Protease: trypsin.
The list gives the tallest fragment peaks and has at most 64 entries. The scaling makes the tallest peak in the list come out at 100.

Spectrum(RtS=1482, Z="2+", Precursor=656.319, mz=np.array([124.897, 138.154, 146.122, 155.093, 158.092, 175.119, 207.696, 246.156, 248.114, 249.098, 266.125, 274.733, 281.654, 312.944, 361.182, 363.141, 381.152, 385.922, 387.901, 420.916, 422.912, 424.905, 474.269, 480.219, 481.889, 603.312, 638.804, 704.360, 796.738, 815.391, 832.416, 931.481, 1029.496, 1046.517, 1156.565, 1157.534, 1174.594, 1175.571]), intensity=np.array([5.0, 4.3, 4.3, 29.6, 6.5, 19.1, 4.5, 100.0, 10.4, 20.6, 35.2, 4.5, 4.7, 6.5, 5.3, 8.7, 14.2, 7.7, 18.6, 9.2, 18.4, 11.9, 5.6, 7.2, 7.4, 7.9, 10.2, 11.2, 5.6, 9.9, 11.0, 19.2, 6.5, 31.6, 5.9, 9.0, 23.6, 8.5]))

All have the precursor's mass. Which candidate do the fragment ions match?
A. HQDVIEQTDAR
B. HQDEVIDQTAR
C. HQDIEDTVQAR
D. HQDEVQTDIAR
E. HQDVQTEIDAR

Option: E; peptide: HQDVQTEIDAR. Ion matches (b and y): 9 for A, 6 for B, 6 for C, 7 for D and 12 for E.

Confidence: almost certain
Fragment ions:
ion	m/z
y2+	246.156
b2+	266.125
y9+	1046.517
b2-NH3+	249.098
y8+	931.481
y1+	175.119
b3+	381.152
y6+	704.360
y7+	832.416
b2-H2O+	248.114
y7-NH3+	815.391
y10-NH3+	1157.534
b3-H2O+	363.141
y5+	603.312
b4+	480.219
y9-NH3+	1029.496
y1-NH3+	158.092
y10-H2O+	1156.565
y4+	474.269
y3+	361.182